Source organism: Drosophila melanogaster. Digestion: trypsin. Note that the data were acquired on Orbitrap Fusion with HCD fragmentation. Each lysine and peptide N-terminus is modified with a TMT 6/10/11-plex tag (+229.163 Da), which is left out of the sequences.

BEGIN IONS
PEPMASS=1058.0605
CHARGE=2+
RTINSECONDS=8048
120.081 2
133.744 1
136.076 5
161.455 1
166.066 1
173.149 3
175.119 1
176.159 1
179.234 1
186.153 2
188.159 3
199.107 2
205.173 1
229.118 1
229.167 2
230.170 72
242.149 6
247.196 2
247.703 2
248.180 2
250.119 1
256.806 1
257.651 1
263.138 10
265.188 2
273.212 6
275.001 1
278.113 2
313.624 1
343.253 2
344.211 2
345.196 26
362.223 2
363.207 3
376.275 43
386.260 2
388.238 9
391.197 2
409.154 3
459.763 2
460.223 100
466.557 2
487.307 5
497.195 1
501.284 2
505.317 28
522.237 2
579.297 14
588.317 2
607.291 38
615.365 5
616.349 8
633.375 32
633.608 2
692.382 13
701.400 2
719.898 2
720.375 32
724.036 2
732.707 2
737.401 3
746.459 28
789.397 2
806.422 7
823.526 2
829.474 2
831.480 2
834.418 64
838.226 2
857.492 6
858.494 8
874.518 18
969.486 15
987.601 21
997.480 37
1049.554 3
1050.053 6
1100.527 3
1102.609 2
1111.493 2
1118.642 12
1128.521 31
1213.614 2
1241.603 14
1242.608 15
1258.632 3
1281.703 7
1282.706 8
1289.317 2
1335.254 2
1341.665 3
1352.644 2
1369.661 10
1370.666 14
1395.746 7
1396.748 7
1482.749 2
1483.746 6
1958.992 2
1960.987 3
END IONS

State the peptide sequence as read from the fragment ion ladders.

Precursor at m/z 1058.0605 and 2+, hence neutral mass 2114.106 Da.

Reading from the C-terminal end, the y series starts at water plus a proton (19.018):
y1 376.275: +357.257 = K(+229.16)
y2 505.317: +129.042 = E
y3 633.375: +128.058 = Q
y4 746.459: +113.084 = L/I
y5 874.518: +128.059 = Q
y6 987.601: +113.083 = L/I
y7 1118.642: +131.041 = M
y8 1281.703: +163.061 = Y
y9 1395.746: +114.043 = N
The last y ion falls 719.37 short of MH+, which corresponds to residues left unassigned

b series, N-terminal end first, starting from the mass of a proton (1.007):
b1 345.196: +344.189 = D with the terminal +229.16
b2 460.223: +115.027 = D
b3 607.291: +147.068 = F
b4 720.375: +113.084 = L/I
b5 834.418: +114.043 = N
b6 997.480: +163.062 = Y
b7 1128.521: +131.041 = M
b8 1241.603: +113.082 = L/I
b9 1369.661: +128.058 = Q
b10 1482.749: +113.088 = L/I
What remains between the final b ion and the whole peptide (MH+, less water)? 614.35 = residues left unassigned

The match is DDFLNYMLQLQEK (calculated mass 2114.112 Da). The masses do not tell L from I, so that choice is not read from the ladders.

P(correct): 99%
Peaks accounted for: 120.08 immonium F | 136.08 immonium Y | 230.17 tag ion | 242.15 internal LQ | 250.12 internal NY-CO | 278.11 internal NY | 345.20 b1 | 376.28 y1 | 391.20 internal LNY | 409.15 internal NYM | 460.22 b2 | 487.31 y2-H2O | 505.32 y2 | 522.24 internal LNYM | 579.30 a3 | 607.29 b3 | 615.37 y3-H2O | 616.35 y3-NH3 | 633.38 y3 | 692.38 a4 | 720.38 b4 | 746.46 y4 | 806.42 a5 | 834.42 b5 | 857.49 y5-NH3 | 874.52 y5 | 969.49 a6 | 987.60 y6 | 997.48 b6 | 1049.55 prec-NH3++ | 1050.05 prec-NH3++ M+1 | 1100.53 a7 | 1111.49 b7-NH3 | 1118.64 y7 | 1128.52 b7 | 1213.61 a8 | 1241.60 b8 | 1242.61 b8 M+1 | 1281.70 y8 | 1282.71 y8 M+1 | 1341.67 a9 | 1352.64 b9-NH3 | 1369.66 b9 | 1370.67 b9 M+1 | 1395.75 y9 | 1396.75 y9 M+1 | 1482.75 b10